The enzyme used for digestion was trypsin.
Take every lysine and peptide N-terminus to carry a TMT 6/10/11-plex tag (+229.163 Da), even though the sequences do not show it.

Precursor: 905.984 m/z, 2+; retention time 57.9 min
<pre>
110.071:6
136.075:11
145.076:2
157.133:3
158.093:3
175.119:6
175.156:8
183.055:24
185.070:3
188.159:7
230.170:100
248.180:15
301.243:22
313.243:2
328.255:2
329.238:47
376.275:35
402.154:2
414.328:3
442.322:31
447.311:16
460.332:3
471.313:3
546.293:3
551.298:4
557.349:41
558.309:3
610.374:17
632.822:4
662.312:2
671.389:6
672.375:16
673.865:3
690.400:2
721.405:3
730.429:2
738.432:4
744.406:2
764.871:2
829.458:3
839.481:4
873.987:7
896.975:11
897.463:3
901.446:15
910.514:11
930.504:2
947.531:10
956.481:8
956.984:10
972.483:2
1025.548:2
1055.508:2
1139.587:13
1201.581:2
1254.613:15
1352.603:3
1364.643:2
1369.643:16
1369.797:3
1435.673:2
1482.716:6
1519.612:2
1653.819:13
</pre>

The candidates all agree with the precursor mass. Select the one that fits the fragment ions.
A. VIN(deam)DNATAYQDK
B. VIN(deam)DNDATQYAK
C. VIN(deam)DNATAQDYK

Final answer: B, VIN(deam)DNDATQYAK. The counts of b and y ions that match are 11 for A, 19 for B and 11 for C.

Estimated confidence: 99%
Identified fragments: 230.170: tag ion, 329.238: b1, 557.349: b3, 376.275: y1, 442.322: b2, 301.243: a1, 610.374: y3, 447.311: y2, 672.375: b4, 1369.643: y10, 1254.613: y9, 901.446: b6, 1139.587: y8, 910.514: y6, 896.975: precursor-H2O++, 136.075: Imm-Y, 1482.716: y11, 839.481: y5, 738.432: y4, 721.405: y4-NH3, 1352.603: y10-NH3, 414.328: a2, 897.463: precursor-NH3++, 1025.548: y7, 1201.581: b9, 1364.643: b10, 972.483: b7, 1055.508: b8-H2O